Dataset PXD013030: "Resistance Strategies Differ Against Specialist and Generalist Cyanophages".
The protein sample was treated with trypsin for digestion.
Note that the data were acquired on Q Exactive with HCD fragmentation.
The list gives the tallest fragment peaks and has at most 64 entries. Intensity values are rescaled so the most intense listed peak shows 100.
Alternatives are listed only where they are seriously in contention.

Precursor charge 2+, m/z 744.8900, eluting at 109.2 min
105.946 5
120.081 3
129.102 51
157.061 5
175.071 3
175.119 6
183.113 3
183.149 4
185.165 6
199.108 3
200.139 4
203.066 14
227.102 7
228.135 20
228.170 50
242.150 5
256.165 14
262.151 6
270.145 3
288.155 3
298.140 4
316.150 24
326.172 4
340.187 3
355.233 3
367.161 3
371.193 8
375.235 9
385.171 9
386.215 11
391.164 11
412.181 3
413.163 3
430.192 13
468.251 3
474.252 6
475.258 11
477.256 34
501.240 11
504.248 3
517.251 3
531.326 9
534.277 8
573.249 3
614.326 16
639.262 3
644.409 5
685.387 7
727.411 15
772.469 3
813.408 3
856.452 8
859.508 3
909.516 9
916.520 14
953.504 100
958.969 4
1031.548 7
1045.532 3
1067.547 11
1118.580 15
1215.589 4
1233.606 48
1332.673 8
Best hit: (+57.02)-VVDSDGSQLGVISR - medium, 75%
Measured neutral mass: 1487.765 Da
What each peak is:
175.119	y1
262.151	y2
375.235	y3
531.326	y5
644.409	y6
772.469	y7
916.520	y9
1031.548	y10
1118.580	y11
1233.606	y12
1332.673	y13
256.165	b2
371.193	b3
573.249	b5
1215.589	y12-H2O
129.102	a1
228.170	a2